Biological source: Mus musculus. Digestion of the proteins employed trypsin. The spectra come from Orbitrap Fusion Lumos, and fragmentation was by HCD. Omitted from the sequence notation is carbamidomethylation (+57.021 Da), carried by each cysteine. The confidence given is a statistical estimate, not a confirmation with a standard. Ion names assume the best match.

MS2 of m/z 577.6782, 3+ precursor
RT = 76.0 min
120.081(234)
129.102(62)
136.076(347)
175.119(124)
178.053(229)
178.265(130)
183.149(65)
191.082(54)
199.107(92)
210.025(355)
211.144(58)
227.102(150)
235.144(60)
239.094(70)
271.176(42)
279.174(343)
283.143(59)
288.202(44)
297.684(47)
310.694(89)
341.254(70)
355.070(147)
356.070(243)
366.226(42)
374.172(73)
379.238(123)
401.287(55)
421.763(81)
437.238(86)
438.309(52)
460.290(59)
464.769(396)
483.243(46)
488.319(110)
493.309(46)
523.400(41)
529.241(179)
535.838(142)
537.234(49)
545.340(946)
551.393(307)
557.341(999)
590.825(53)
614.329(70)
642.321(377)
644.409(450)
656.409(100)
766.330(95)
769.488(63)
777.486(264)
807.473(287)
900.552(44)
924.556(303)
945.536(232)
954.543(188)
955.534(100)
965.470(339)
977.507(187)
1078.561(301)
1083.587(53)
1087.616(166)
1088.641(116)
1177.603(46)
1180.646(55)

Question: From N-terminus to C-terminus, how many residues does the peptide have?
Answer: The peptide has 15 residues.

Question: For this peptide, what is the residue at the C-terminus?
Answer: R, arginine.

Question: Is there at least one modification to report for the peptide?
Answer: No modifications to list.

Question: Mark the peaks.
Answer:
m/z 175.12: y1 +R
m/z 288.20: y2 +L
m/z 401.29: y3 +I
m/z 488.32: y4 +S
m/z 545.34: y5 +G
m/z 644.41: y6 +V
m/z 807.47: y7 +Y
m/z 954.54: y8 +F
m/z 1083.59: y9 +E
m/z 1180.65: y10 +P
m/z 590.83: y10(2+)
m/z 341.25: b3 +KVL
m/z 438.31: b4 +P
m/z 551.39: b5 +I
m/z 777.49: b7 +PE
m/z 924.56: b8 +F
m/z 1087.62: b9 +Y
m/z 271.18: y2-NH3
m/z 211.14: b2-NH3
m/z 523.40: a5
m/z 374.17: int PEF
m/z 437.24: int PIPE
m/z 537.23: int PEFY
m/z 120.08: imm(F)
m/z 136.08: imm(Y)

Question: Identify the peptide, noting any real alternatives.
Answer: KVLPIPEFYVGSILR
Estimated probability: 99%
Not ruled out: none
Probably mixed in: DYLHLPPEIVPATLR [z=3] - y4 460.29, b4 529.24, y5 557.34, b5 642.32, y6 656.41, y7 769.49, b8 965.47, b9 1078.56